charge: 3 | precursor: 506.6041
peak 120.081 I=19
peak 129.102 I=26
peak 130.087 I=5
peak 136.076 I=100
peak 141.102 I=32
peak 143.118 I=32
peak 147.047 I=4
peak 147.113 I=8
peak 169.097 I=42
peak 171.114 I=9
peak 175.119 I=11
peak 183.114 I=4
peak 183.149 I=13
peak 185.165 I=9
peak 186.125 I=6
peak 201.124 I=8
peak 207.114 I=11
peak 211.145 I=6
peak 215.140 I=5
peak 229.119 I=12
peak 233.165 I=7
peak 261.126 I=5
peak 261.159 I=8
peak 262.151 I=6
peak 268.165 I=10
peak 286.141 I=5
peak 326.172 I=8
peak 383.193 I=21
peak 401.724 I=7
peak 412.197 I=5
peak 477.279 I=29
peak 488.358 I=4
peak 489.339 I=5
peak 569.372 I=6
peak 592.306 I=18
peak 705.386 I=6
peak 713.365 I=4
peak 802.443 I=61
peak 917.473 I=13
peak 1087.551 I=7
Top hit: GIYPAVDPLDSKSR
Certainty: secure
Close rivals: n/a
Modifications: none; Elemental formula: C67H108N18O22; Theoretical neutral mass: 1516.7886 Da; Error: +1.3 ppm; Bond coverage: 8 of 13; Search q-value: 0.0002; Neutral mass: 1516.790 Da; Termini: one end was not made by the enzyme; Order taken from the database: G1-I2, Y3-V6, S11-K12
Interpreted peaks:
175.119  y1 +R
262.151  y2 +S
477.279  y4 +SK
592.306  y5 +D
705.386  y6 +L
802.443  y7 +P
401.724  y7++
917.473  y8 +D
171.114  b2 +GI
143.118  a2
141.102  int(PA-CO)
169.097  int(PA)
183.149  int(PL-CO)
201.124  int(LD-CO)
211.145  int(PL)
229.119  int(LD)
261.126  int(YP)
268.165  int(PAV)
286.141  int(AVD)
326.172  int(DPL)
383.193  int(PAVD)
136.076  immonium Y

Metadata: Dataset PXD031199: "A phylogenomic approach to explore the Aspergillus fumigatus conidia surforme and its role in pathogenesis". Cleavage enzyme: trypsin. Instrument: Q Exactive HF.